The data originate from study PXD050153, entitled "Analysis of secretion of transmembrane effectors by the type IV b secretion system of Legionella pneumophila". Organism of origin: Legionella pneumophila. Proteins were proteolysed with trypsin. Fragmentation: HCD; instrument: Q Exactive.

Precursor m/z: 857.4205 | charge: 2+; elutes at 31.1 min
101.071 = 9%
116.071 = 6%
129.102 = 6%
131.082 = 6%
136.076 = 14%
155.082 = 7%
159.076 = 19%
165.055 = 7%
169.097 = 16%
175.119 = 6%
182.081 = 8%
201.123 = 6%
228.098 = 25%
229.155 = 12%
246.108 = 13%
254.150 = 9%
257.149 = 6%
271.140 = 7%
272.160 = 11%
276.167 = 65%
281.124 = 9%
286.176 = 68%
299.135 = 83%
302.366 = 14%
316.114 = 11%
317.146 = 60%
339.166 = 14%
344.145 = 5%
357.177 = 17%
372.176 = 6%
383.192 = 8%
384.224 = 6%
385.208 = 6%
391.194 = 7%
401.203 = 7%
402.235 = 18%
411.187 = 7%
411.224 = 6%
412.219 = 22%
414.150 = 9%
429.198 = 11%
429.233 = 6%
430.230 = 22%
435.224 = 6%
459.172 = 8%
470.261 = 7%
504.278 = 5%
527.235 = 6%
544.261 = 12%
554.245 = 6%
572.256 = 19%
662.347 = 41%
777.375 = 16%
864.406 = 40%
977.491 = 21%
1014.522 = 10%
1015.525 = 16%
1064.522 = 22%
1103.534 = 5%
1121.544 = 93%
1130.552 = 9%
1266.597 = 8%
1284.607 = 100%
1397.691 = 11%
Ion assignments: y1+ +R (175.119), y2+ +T (276.167), y3+ +D (391.194), y4+ +L (504.278), y6+ +GT (662.347), y7+ +D (777.375), y8+ +S (864.406), y9+ +L (977.491), y10+ +S (1064.522), y11+ +G (1121.544), y12+ +Y (1284.607), y13+ +I (1397.691), b2+ +SA (159.076), b3+ +S (246.108), b4+ +A (317.146), b5+ +I (430.230), y11-H2O+ (1103.534), y12-H2O+ (1266.597), b3-H2O+ (228.098), b4-H2O+ (299.135), b5-H2O+ (412.219), a2+ (131.082), a5+ (402.235), int(SL) (201.123), int(SAI-H2O) (254.150), int(SAI) (272.160), int(SAIY) (435.224), imm Y (136.076)
Call: SASAIYGSLSDGTLDTR (confidence 0.99)
PTMs: none | Formula: C71H116N20O29 | Intensity explained: 66% | Protein match: Lpg1974 family pore-forming outer membrane protein (O6C86_10850, A0AAP3HGA8) | Residues: 36-52 | Protein's organism: Legionella pneumophila | Observed mass: 1712.826 Da | Order not fixed by the main ion series: S1-A2, G12-T13